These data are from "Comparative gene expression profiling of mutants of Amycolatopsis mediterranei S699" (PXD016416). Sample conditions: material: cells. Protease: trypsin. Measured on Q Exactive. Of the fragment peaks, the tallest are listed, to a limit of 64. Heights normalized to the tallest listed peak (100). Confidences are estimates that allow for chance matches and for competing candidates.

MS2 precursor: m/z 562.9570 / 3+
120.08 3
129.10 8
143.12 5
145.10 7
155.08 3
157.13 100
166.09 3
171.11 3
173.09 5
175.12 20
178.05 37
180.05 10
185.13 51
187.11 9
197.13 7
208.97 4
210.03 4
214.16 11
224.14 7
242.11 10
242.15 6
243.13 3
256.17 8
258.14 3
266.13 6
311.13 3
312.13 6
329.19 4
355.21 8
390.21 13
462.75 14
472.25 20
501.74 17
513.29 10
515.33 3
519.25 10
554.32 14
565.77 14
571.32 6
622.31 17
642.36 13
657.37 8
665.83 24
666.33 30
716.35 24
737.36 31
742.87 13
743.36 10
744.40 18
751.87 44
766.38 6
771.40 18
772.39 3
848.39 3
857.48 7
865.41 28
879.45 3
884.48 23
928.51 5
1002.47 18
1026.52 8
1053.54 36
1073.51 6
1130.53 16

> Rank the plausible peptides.
1. ALATSLGAHQAFESGAR	near certain

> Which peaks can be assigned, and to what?
120.08: F immonium
143.12: int LG-CO
145.10: int AT-CO
155.08: int AT-H2O
157.13: a2
171.11: int LG
173.09: int AT
175.12: y1
185.13: b2
242.15: int LGA
256.17: b3
258.14: int SLG
266.13: int HQ
390.21: y4
501.74: y9²⁺
519.25: y5
565.77: y11²⁺
622.31: y12²⁺
665.83: y13²⁺
666.33: y6
716.35: y14²⁺
737.36: y7
742.87: y15-H2O²⁺
743.36: y15-NH3²⁺
751.87: y15²⁺
848.39: y8-NH3
865.41: y8
1002.47: y9
1073.51: y10
1130.53: y11

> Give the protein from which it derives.
NADPH:quinone reductase and related Zn-dependent oxidoreductase (RAM_34220, A0A9R0P2X9), residues 194 to 210.

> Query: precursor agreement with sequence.
Theoretical m/z 562.9568; mass error +0.4 ppm.

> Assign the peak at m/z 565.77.
Identity of m/z 565.77: y11²⁺ - the last 11 residues (GAHQAFESGAR), charge 2+.